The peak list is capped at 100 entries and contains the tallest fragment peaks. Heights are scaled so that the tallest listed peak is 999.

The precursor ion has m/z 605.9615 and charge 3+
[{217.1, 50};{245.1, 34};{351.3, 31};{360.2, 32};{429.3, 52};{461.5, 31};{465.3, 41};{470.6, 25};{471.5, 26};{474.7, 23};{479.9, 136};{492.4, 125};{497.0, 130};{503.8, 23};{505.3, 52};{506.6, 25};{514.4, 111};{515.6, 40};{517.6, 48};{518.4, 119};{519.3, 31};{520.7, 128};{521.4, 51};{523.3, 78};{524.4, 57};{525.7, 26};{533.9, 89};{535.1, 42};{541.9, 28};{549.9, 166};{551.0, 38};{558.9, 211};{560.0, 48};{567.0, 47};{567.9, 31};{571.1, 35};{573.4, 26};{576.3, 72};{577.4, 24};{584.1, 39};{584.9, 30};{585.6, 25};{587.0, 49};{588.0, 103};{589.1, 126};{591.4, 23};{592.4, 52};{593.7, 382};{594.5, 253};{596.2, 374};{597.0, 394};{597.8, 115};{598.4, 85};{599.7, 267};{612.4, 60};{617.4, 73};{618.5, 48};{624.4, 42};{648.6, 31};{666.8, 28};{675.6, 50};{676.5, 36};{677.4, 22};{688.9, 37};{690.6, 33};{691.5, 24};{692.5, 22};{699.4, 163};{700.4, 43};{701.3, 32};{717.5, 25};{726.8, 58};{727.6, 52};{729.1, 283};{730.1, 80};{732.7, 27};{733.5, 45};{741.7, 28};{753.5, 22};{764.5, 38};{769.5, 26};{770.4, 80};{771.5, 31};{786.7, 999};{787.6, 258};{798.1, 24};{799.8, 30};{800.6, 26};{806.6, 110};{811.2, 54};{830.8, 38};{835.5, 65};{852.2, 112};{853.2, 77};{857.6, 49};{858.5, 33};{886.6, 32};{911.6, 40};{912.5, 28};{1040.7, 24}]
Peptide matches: no peptide assigned

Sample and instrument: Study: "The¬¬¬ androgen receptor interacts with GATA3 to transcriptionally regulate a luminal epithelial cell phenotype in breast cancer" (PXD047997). Taxonomy: Homo sapiens. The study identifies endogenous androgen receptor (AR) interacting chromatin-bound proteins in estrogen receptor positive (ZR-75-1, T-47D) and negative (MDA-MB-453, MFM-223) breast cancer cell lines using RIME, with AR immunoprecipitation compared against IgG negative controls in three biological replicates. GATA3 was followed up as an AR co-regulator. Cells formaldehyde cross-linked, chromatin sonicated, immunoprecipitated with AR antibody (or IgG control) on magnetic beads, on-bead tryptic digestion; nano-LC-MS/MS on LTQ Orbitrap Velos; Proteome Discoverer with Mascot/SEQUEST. Experimental condition: material: breast cancer cell line chromatin; extract: chromatin immunoprecipitation (RIME). Peptides were produced with trypsin as the protease. Instrument = LTQ Orbitrap Velos; fragmentation = CID. MS2 resolution: low (0.5 m/z tolerance).